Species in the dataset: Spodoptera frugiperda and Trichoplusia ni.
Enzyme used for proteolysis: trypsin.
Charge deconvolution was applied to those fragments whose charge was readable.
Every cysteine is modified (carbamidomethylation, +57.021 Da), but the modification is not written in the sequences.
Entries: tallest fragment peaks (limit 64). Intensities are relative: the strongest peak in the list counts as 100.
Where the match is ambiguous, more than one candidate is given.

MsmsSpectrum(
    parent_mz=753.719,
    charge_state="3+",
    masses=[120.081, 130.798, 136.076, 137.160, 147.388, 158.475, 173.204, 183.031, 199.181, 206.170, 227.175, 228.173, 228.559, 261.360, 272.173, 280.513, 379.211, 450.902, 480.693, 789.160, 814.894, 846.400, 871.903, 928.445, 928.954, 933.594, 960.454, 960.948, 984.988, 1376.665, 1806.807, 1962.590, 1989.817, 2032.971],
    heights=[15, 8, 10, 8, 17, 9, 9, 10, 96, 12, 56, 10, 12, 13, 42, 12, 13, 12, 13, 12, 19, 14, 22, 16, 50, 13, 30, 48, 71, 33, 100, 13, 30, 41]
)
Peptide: LIILDEADAM(ox)TNDAQNALRR, 0.90
Modifications: oxidation on M10; Calculated mass: 2258.1325 Da; Share of listed intensity explained: 49%; Backbone bonds with an ion: 5 of 19; Stretches of unproven order: E6-D8, A9-R20
Labelled peaks: 199.181 = a2 | 227.175 = b2 | 846.400 = y15++ | 928.445 = y17-CH4SO++ | 960.454 = y17++ | 960.948 = y17++ isotope | 1376.665 = y12 | 1806.807 = y16 | 2032.971 = y18